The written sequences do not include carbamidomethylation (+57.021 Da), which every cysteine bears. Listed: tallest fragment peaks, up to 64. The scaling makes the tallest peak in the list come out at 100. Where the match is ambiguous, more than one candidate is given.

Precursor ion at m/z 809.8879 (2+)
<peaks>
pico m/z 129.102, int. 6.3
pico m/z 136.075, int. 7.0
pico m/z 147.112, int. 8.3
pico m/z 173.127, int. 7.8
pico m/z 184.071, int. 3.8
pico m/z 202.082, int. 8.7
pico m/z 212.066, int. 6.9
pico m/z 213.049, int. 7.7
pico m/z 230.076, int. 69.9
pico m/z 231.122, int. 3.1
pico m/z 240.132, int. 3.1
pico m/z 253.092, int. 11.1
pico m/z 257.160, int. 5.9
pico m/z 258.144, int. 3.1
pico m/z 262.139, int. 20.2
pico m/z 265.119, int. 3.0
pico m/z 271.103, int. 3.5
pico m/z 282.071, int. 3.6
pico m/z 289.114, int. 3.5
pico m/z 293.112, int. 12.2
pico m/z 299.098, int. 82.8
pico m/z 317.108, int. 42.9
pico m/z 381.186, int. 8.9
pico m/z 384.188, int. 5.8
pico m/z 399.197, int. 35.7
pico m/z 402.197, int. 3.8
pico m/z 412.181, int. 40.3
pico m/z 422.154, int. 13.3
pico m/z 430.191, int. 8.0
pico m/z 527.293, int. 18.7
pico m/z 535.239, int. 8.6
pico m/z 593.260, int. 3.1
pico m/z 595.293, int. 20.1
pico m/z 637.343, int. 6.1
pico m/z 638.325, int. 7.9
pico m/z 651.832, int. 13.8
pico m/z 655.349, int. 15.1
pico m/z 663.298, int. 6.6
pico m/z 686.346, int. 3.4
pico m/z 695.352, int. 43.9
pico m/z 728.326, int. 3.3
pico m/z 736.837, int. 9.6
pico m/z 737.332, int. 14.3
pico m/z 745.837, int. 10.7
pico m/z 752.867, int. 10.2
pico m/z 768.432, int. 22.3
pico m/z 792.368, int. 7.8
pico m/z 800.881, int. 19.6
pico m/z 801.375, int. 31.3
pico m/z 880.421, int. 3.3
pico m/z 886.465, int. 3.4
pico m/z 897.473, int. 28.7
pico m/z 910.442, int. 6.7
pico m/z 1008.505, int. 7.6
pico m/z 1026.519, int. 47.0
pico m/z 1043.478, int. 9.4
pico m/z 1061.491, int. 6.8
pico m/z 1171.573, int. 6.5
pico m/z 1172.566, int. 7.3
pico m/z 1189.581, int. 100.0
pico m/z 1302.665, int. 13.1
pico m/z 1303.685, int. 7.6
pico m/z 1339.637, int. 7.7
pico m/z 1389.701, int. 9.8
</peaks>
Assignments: 129.102 y1-H2O+, 136.075 immonium Y, 147.112 y1+, 202.082 a2+, 212.066 b2-H2O+, 213.049 b2-NH3+, 230.076 b2+, 253.092 int. HD, 257.160 int. QK, 262.139 y2+, 265.119 int. YE-CO, 289.114 a3+, 293.112 int. YE, 299.098 b3-H2O+, 317.108 b3+, 381.186 y3-H2O+, 399.197 y3+, 402.197 a4+, 412.181 b4-H2O+, 422.154 int. YEE, 430.191 b4+, 527.293 y4+, 535.239 int. IYEE, 593.260 b5+, 595.293 y9++, 637.343 y5-H2O+, 638.325 y5-NH3+, 651.832 y10++, 655.349 y5+, 686.346 y11-H2O++, 695.352 y11++, 728.326 b12-NH3++, 736.837 b12++, 737.332 b12++ isotope, 752.867 y12++, 768.432 y6+, 800.881 parent-H2O++, 801.375 parent-NH3++, 897.473 y7+, 1008.505 y8-H2O+, 1026.519 y8+, 1171.573 y9-H2O+, 1172.566 y9-NH3+, 1189.581 y9+, 1302.665 y10+, 1339.637 b11-H2O+, 1389.701 y11+
Peptide call: NDSIYEELQKHDK
Conf.: almost certain, 99%
PTMs: none
Mass error: -1.4 ppm
Protein match: Bis(5'-adenosyl)-triphosphatase (FHIT, P49789)
Protein positions: 110-122
Residues whose order the peaks leave open: none

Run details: The analysed material came from Homo sapiens. Enzyme used for proteolysis: trypsin. The fragmentation method was HCD.